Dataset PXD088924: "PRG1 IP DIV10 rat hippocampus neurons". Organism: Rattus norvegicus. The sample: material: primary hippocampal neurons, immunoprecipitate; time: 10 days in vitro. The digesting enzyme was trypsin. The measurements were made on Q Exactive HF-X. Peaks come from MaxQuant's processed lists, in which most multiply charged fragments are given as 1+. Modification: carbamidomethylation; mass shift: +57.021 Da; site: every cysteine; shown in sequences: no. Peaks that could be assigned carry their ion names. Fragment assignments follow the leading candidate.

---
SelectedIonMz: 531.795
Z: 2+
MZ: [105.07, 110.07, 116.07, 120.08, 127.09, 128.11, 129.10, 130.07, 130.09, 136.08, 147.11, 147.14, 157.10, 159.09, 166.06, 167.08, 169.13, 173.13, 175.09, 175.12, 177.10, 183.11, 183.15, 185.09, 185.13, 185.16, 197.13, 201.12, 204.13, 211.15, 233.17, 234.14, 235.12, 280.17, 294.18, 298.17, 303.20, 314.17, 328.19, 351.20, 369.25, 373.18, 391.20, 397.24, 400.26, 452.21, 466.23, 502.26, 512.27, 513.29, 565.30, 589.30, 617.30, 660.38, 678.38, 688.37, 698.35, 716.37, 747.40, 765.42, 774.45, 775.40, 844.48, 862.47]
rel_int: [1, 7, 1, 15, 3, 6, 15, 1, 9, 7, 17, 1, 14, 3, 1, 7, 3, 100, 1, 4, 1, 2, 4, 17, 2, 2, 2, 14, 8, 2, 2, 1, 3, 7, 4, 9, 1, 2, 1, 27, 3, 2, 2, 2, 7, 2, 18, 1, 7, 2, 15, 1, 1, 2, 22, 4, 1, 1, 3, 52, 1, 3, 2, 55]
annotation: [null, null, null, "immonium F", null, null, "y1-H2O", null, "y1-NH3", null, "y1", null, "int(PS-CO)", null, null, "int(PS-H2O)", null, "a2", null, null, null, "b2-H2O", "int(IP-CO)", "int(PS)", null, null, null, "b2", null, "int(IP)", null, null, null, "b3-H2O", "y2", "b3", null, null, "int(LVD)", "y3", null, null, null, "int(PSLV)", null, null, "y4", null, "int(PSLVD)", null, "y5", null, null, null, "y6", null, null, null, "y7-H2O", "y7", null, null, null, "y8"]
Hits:
  SIPSLVDGFK | 99%
Calculated mass: 1061.5757 Da; Matched intensity: 82%; Bond coverage: 8 of 9; Protein: DNA topoisomerase 2 (Top2b, A0A8I5Y7L4); Position in protein: 723-732; Residues whose order the peaks leave open: S1-I2